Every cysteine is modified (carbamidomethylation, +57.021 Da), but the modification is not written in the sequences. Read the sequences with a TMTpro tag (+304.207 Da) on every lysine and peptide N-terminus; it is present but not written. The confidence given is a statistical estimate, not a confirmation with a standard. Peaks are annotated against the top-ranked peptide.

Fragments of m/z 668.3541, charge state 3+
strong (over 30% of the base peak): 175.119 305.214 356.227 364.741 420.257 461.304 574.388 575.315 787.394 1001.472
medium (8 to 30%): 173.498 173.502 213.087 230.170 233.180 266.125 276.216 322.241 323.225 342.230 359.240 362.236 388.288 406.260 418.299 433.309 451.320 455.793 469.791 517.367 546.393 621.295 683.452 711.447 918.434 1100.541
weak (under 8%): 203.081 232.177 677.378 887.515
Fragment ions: 175.119 is y1 +R, 359.240 is y3 +AL, 575.315 is y5 +SE, 787.394 is y7 +PD, 918.434 is y8 +M, 362.236 is b1 +G, 461.304 is b2 +V, 574.388 is b3 +L, 711.447 is b4 +H, 356.227 is b4²⁺, 420.257 is b5²⁺ +Q, 469.791 is b6²⁺ +V, 1001.472 is y9-CH4SO, 1100.541 is y10-CH4SO, 433.309 is a2, 546.393 is a3, 683.452 is a4, 213.087 is int(PD), 266.125 is int(HQ), 305.214 is tag ion
Top hit: GVLHQVM[+15.9949]MPDSEALR (confidence 85%)
Modifications: oxidation on M7
Elemental formula: C79[13C]7H144N22[15N]2O26S2
Calculated mass: 2002.0301 Da
Error: +5.2 ppm
Cleavages seen: 11 of 14
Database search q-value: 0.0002
From protein: DnaJ homolog subfamily C member 11 (Dnajc11, A6IUF7)
Position in protein: 533-547

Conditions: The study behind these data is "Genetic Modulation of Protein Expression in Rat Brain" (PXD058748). The specimen is from Rattus norvegicus. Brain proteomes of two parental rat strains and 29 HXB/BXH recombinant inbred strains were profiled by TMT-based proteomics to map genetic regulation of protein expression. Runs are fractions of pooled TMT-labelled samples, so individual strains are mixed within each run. Proteins were cut into peptides with trypsin. Acquisition details: instrument Orbitrap Fusion, fragmentation HCD.